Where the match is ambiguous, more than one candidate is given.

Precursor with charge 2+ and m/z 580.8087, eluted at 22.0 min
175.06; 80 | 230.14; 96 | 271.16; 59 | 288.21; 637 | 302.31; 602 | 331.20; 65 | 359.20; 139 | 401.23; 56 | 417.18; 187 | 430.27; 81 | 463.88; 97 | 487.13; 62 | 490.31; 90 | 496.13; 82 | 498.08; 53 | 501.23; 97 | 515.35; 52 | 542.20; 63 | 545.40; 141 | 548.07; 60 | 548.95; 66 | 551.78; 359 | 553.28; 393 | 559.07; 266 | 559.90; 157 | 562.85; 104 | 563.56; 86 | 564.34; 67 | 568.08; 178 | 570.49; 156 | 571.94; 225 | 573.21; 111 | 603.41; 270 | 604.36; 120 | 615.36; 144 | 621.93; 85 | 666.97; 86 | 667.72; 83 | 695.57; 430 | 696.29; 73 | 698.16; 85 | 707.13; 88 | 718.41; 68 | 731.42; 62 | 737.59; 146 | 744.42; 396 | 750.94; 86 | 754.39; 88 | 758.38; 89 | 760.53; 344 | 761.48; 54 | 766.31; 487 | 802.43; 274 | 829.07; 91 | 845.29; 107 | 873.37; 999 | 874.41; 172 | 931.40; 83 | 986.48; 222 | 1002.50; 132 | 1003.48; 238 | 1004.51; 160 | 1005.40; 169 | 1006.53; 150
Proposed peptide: [TMT6plex]-EAGQEELR (very strong)
Theoretical neutral mass: 1159.6036 Da
Share of listed intensity explained: 34%
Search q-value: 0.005
Species: Mus musculus
Observed mass: 1159.603 Da
Assignments: 175.06 y1 | 271.16 y2-17 | 288.21 y2 | 331.20 a1 | 359.20 b1 | 417.18 y3 | 430.27 b2 | 487.13 b3 | 571.94 precursor-18^2+ | 615.36 b4 | 731.42 y6 | 744.42 b5 | 802.43 y7 | 873.37 b6 | 874.41 b6 iso1 | 986.48 b7

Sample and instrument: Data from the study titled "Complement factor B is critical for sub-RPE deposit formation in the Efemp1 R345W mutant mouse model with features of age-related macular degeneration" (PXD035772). This one is from Mus musculus. The sample was digested using trypsin. Acquisition: CID on Orbitrap Fusion Lumos. The fragment scans are low resolution (about ±0.5 m/z).